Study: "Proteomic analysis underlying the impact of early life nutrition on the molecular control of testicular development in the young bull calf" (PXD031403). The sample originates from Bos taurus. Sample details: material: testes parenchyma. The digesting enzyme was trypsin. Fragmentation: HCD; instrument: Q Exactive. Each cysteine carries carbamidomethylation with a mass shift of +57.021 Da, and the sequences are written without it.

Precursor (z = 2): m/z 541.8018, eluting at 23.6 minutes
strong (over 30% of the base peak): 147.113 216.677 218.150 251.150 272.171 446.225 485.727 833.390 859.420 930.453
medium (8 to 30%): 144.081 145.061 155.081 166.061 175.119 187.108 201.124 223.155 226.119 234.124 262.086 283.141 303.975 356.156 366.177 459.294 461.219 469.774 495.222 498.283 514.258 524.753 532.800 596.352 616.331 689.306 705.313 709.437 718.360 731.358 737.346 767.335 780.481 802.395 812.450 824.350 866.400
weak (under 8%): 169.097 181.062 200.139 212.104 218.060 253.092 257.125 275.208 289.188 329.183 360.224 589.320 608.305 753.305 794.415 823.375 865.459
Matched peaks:
147.11 → y1+
218.15 → y2+
289.19 → y3+
360.22 → y4+
459.29 → y5+
596.35 → y6+
709.44 → y7+
780.48 → y8+
469.77 → y10++
498.28 → y11++
145.06 → b2+
794.42 → b9+
865.46 → b10+
200.14 → y2-H2O+
201.12 → y2-NH3+
356.16 → b5-H2O+
532.80 → p-H2O++
Peptide matches:
1. SGGTALHVAAAK: 99%
Modifications: none | Monoisotopic mass: 1081.5880 Da | Bond coverage: 10 of 11 | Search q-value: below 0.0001 | Neutral mass: 1081.589 Da | Residues whose order the peaks leave open: G3-T4